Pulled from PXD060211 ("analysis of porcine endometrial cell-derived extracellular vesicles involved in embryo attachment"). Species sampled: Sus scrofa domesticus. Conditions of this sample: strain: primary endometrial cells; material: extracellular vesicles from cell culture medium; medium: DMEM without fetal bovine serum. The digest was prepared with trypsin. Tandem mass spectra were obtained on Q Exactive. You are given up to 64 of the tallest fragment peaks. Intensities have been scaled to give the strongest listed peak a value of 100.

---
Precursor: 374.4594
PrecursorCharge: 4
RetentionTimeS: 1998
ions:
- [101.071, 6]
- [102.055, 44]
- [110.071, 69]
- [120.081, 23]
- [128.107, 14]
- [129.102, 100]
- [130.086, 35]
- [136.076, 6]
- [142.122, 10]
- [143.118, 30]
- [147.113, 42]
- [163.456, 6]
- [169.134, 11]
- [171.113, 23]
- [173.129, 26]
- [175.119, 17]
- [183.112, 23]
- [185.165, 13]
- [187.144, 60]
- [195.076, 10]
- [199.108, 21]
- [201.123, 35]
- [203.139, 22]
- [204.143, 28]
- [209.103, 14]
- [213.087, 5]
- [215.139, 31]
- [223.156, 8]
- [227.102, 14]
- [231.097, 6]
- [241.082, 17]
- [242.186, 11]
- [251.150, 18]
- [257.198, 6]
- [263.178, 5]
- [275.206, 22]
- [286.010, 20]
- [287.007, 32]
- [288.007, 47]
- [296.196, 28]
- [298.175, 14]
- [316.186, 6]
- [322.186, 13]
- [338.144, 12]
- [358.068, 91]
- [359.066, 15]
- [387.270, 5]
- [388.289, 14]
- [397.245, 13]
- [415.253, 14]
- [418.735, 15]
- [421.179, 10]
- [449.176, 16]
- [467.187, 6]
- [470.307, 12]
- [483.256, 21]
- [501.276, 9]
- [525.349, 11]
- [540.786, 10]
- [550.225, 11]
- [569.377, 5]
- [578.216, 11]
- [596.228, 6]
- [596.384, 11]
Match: VTLTPEEEAHLKK [0.99]
Formula: C66H111N17O22 | Mass error: -0.3 ppm | Observed mass: 1493.808 Da
Ion assignments: y1-H2O (129.102), imm(H) (110.071), imm(E) (102.055), y1 (147.113), y1-NH3 (130.086), b2 (201.123), b3-H2O (296.196), a2 (173.129), b2-H2O (183.112), y2 (275.206), y8-H2O^2 (483.256), y7-H2O^2 (418.735), TLT-H2O internal (298.175), y3 (388.289), b4 (415.253), AHL internal (322.186), b4-H2O (397.245), EAH internal (338.144), y5 (596.384), y4 (525.349), y9^2 (540.786), y2-H2O (257.198), TLT internal (316.186), EEAH internal (467.187), y4^2 (263.178)